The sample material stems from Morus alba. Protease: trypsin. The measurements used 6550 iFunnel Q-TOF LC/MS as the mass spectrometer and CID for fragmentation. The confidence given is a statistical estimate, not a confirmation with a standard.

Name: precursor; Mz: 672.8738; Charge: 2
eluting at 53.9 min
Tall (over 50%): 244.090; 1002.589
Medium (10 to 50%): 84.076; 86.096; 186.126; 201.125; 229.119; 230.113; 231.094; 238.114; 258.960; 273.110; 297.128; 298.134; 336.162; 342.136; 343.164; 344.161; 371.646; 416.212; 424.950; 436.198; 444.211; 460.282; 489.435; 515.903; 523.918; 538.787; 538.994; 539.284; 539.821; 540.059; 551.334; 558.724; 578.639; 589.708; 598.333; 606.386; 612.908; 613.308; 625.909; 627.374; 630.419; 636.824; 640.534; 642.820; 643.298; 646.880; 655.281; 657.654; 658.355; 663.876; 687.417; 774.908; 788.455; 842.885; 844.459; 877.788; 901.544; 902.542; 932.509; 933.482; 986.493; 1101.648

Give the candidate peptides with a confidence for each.
DQVTITQVTIAR, 90%

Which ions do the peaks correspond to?
86.096 = Imm-L/I, 244.090 = b2, 343.164 = b3, 416.212 = a4, 444.211 = b4, 460.282 = y4, 539.284 = b5-H2O, 551.334 = y10 2+, 663.876 = parent-H2O 2+, 687.417 = y6, 788.455 = y7, 901.544 = y8, 1002.589 = y9, 1101.648 = y10

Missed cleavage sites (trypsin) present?
Missed sites: 0.

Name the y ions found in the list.
y4, y6, y7, y8, y9 and y10.

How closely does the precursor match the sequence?
The error is -5.8 ppm, given a calculated m/z of 672.8777.